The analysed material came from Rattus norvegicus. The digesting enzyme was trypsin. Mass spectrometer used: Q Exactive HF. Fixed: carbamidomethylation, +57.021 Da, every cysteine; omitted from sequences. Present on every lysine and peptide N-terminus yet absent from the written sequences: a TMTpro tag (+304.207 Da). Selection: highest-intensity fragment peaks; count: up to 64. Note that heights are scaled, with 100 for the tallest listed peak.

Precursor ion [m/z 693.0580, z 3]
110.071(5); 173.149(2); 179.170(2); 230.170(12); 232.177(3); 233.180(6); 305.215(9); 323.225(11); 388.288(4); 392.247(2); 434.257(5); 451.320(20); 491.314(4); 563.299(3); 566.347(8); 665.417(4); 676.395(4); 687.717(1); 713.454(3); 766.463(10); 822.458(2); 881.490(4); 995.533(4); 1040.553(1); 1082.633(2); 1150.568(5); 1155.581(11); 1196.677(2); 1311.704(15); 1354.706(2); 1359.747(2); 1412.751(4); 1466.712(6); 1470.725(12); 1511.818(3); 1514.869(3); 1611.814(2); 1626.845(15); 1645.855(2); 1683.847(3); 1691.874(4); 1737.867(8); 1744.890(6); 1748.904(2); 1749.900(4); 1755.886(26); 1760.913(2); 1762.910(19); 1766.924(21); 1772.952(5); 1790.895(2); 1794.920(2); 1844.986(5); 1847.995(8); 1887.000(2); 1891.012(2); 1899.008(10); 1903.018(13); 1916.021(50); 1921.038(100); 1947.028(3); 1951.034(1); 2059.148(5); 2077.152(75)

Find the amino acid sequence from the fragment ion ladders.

Precursor m/z = 693.0580, charge = 3+, neutral mass = 2076.152 Da.

y-ion ladder, read starting at the C-terminus, from H2O plus a proton (19.018):
y1 451.320: +432.302 = K(+304.21)
y2 566.347: +115.027 = D
y3 665.417: +99.070 = V
y4 766.463: +101.046 = T
y5 881.490: +115.027 = D
y6 995.533: +114.043 = N
y8 1514.869: +519.336 = a gap consistent with K(+304.21) + S
Whole peptide (MH+) minus the last y ion: 562.29 = possibly E + E, after taking off the terminal +304.21

Reading the b ions from the N-terminus, with a proton (1.007) as the start:
b1 434.257: +433.250 = E with the terminal +304.21
b2 563.299: +129.042 = E
b4 1082.633: +519.334 = a gap consistent with K(+304.21) + S
b5 1196.677: +114.044 = N
b6 1311.704: +115.027 = D
b7 1412.751: +101.047 = T
b8 1511.818: +99.067 = V
b9 1626.845: +115.027 = D
Step from the last b ion to MH+ less water: 432.30 = K(+304.21)

From these steps alone: EE<519.334>NDTVDK.

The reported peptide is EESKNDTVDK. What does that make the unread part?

519.334 Da is SK[TMTpro], whose residues add up to 519.334.
Whole peptide: calculated 2076.152 Da, measured 2076.152.

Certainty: 0.99
Explained peaks: 305.22 [tag ion]; 434.26 [b1]; 451.32 [y1]; 563.30 [b2]; 566.35 [y2]; 665.42 [y3]; 766.46 [y4]; 822.46 [y9^2]; 881.49 [y5]; 995.53 [y6]; 1082.63 [b4]; 1196.68 [b5]; 1311.70 [b6]; 1412.75 [b7]; 1511.82 [b8]; 1514.87 [y8]; 1626.85 [b9]; 2077.15 [precursor]